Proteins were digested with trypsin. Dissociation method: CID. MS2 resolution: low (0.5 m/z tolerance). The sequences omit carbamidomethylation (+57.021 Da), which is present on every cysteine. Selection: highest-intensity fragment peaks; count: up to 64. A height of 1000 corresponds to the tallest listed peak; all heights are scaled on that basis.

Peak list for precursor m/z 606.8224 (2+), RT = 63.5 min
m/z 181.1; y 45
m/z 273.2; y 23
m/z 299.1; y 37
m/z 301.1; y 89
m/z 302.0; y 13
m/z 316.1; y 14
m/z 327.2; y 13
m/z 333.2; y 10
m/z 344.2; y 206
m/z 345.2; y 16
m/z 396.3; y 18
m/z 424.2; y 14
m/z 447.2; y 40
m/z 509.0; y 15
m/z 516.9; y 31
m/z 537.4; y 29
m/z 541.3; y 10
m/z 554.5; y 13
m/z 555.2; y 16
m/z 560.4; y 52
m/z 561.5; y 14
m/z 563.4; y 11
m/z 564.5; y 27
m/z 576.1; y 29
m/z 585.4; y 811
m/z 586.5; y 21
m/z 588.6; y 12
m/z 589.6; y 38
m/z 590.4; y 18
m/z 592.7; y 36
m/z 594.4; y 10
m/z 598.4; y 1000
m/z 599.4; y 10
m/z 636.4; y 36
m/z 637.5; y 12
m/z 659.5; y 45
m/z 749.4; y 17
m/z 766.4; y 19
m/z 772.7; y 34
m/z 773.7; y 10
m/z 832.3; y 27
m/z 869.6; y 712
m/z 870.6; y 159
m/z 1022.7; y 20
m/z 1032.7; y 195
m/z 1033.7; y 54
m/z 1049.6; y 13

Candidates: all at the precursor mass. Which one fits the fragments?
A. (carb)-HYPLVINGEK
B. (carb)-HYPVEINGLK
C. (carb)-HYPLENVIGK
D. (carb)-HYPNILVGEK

Final answer: A, (carb)-HYPLVINGEK. b and y ions matched to peaks: 13 for A, 6 for B, 8 for C and 9 for D.

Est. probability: 0.85
Identified fragments:
- b1, 181.1
- b2, 344.2
- y4, 447.2
- y9^2, 516.9
- b4-NH3, 537.4
- y5, 560.4
- y5 M+1, 561.5
- b5-NH3, 636.4
- b5-NH3 M+1, 637.5
- y6, 659.5
- y7, 772.7
- y7 M+1, 773.7
- y8, 869.6
- y8 M+1, 870.6
- y9, 1032.7
- y9 M+1, 1033.7